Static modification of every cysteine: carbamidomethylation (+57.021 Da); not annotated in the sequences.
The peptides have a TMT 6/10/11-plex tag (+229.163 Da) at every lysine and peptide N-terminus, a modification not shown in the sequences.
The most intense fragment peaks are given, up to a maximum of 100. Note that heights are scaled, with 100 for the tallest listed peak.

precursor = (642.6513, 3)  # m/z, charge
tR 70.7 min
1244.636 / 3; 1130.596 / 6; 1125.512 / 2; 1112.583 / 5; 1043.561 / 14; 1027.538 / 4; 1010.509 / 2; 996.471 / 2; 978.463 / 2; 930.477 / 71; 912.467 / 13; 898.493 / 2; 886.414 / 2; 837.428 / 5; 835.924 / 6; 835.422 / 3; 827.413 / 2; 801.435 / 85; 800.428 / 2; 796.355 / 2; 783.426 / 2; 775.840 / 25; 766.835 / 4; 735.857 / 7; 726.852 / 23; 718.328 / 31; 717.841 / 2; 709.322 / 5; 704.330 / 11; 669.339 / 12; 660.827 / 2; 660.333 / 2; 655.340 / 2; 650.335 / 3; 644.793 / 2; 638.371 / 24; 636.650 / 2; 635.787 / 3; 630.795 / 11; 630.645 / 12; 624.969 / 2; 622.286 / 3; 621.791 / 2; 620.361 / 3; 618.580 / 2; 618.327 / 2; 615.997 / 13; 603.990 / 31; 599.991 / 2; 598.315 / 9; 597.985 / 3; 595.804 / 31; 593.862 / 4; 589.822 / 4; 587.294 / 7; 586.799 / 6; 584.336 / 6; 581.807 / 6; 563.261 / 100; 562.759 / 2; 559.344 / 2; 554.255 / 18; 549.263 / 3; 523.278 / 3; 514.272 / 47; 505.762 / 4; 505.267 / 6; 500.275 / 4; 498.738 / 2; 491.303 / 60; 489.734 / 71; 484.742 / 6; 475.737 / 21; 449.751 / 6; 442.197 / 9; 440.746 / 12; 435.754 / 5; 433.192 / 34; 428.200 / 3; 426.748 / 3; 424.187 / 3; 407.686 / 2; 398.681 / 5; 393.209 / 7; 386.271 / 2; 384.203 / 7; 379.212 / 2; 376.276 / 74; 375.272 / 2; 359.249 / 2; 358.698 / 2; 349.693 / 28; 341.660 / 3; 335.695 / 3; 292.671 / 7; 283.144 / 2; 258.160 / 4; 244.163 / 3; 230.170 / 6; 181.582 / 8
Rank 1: RES[Phospho]NSIEYFDK
How sure: almost certain
Modified residues: phosphorylation on S3
Elemental formula: C76[13C]8H131N18[15N]2O29P
Precursor error: -0.9 ppm
Share of listed intensity explained: 76%
Bond coverage: 10 of 10
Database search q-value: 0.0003
Source protein: Vacuolar protein sorting-associated protein 9, putative (PF3D7_0815800, Q8IAZ5)
Residues: 371-381
Precursor neutral mass: 1924.932 Da
Peak identities: 563.26 b7++, 801.44 y4, 376.28 y1, 930.48 y5, 489.73 b6-H2O++, 491.30 y2, 514.27 b7-H3PO4++, 433.19 b5-H2O++, 718.33 b9++, 595.80 b8-H3PO4++, 349.69 b4-H3PO4++, 775.84 b10++, 638.37 y3, 726.85 b10-H3PO4++, 554.26 b7-H2O++, 1043.56 y6, 912.47 y5-H2O, 669.34 b9-H3PO4++, 442.20 b5++, 393.21 b5-H3PO4++, 292.67 b3-H3PO4++, 584.34 b3-H3PO4, 230.17 cleaved tag, 449.75 b6-H3PO4++, 1130.60 y7, 709.32 b9-H2O++, 1112.58 y7-H2O, 398.68 b4++, 766.84 b10-H2O++, 1027.54 b7-H3PO4, 258.16 b2++, 620.36 y3-H2O, 1244.64 y8, 635.79 b8-H2O++, 341.66 b3++, 644.79 b8++, 1125.51 b7, 898.49 b6-H3PO4, 978.46 b6-H2O, 636.65 prec-H2O+++, 359.25 y1-NH3, 498.74 b6++, 796.36 b4, 996.47 b6, 386.27 b1, 783.43 y4-H2O

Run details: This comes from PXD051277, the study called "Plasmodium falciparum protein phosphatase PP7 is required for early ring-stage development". Organism(s): Plasmodium falciparum 3D7. Sample details: strain: 3D7 DiCre PP7-HA:loxP; material: schizonts (saponin-lysed parasite pellet); medium: RPMI 1640 with Albumax II in human erythrocytes; extract: SMOAC phosphopeptide enrichment, basic reversed-phase fractionation; tmt channels: vehicle (DMSO) vs rapamycin-induced PP7 disruption, 5 each; fraction: fraction 4. The proteins were cleaved with trypsin. Fragment spectra were generated by CID and measured on Orbitrap Eclipse.